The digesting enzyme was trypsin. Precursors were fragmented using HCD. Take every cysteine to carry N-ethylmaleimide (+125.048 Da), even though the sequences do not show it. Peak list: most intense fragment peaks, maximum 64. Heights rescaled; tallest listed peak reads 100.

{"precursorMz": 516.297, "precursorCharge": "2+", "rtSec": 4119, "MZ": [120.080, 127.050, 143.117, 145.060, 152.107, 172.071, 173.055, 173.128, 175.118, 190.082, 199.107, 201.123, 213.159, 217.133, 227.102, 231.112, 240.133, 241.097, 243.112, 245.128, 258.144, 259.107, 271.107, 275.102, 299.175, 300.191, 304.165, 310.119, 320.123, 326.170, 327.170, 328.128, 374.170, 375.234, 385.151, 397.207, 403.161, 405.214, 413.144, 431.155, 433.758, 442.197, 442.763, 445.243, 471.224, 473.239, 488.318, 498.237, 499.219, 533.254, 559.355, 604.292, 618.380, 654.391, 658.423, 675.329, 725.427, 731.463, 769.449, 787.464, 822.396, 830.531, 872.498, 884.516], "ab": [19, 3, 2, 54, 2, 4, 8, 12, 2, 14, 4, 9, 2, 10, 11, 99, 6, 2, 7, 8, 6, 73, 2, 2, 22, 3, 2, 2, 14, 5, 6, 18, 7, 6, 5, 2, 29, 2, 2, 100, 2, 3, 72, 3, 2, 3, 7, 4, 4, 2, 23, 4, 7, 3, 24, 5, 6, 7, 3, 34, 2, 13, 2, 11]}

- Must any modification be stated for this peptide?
  No reportable modification.

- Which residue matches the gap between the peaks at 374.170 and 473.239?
  The step is 99.069; valine (V) has residue mass 99.068 and matches it.

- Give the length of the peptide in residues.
  Length: 9 residues.

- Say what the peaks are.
  175.118 [y1 +R], 375.234 [y3 +SL], 488.318 [y4 +L], 559.355 [y5 +A], 658.423 [y6 +V], 787.464 [y7 +E], 884.516 [y8 +P], 442.763 [y8++], 245.128 [b2 +FP], 374.170 [b3 +E], 473.239 [b4 +V], 769.449 [y7-H2O], 433.758 [y8-H2O++], 217.133 [a2], 445.243 [a4], 326.170 [internal-PEV], 397.207 [internal-PEVA], 120.080 [Imm-F]

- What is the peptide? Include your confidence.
  FPEVALSLR
Certainty: high

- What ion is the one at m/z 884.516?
  m/z 884.516 represents y8, namely the last 8 residues (PEVALSLR), charge 1+.

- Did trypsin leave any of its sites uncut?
  None were missed.

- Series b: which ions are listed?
  b2, b3 and b4.

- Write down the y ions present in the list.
  y1, y3, y4, y5, y6, y7 and y8.